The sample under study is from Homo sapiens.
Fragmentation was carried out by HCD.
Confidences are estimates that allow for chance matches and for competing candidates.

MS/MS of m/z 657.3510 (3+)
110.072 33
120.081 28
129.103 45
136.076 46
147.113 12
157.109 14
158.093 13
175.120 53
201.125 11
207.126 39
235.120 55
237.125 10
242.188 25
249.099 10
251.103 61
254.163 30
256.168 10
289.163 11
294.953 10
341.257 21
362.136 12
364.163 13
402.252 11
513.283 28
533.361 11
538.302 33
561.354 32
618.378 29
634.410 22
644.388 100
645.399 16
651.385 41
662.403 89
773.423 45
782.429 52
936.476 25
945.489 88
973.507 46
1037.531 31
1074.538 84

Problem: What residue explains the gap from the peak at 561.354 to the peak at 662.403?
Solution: Taking the difference yields 101.049, in agreement with threonine (T), residue mass 101.048.

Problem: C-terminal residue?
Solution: Residue: arginine (R).

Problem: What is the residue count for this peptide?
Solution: The peptide has 16 residues.

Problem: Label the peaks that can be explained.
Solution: 175.120 (y1 +R); 538.302 (y4 +SLY); 651.385 (y5 +L); 782.429 (y6 +M); 945.489 (y7 +Y); 1074.538 (y8 +E); 254.163 (b2 +RP); 561.354 (b5 +PPI); 662.403 (b6 +T); 513.283 (b9^2 +PHE); 157.109 (y1-18); 158.093 (y1-17); 644.388 (b6-18); 533.361 (a5); 634.410 (a6); 201.125 (int. LS); 207.126 (int. PH-28); 235.120 (int. PH); 364.163 (int. PHE); 110.072 (immonium H); 136.076 (immonium Y)

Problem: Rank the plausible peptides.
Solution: RPPPITPHEYMLSLYR 99%